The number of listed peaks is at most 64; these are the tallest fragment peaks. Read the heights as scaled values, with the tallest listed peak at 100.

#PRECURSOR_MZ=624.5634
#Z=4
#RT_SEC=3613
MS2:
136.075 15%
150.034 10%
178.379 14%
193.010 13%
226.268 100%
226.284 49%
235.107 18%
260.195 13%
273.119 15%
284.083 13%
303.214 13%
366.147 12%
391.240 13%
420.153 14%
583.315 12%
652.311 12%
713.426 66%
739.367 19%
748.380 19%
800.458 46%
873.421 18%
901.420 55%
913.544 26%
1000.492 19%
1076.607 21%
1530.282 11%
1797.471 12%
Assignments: 303.214: y2 +KR | 713.426: y6 | 800.458: y7 +S | 913.544: y8 +L | 1076.607: y9 +Y | 748.380: y13²⁺ | 583.315: b5 | 901.420: b8 +SC[Carbamidomethyl]A | 1000.492: b9 +V | 739.367: y13-H2O²⁺ | 873.421: a8 | 273.119: internal-SGQ | 420.153: internal-M[Oxidation]SGQ | 136.075: Imm-Y
Ranked matches:
1) RPTEVSC[Carbamidomethyl]AVM[Oxidation]SGQYLSPAELKR [fairly confident]
Formula: C105H175N31O35S2; Calculated monoisotopic mass: 2494.2308 Da; Precursor mass error: -2.5 ppm; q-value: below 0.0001; Source protein: Uncharacterized protein (CHLRE_06g272850v5, A8HVP7); Location: 154-175; Taxon: Chlamydomonas reinhardtii; Precursor neutral mass: 2494.224 Da; Residues whose order the peaks leave open: R1-V5, S6-A8, M10-Q13, P17-L20, K21-R22

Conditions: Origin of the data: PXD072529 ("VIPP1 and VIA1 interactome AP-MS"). Species listed for the study: Synechocystis sp. PCC 6803 and Chlamydomonas reinhardtii. Sample conditions: extract: co-immunoprecipitation eluate, in-gel trypsin digest. Enzyme: trypsin. MS/MS fragmentation: HCD.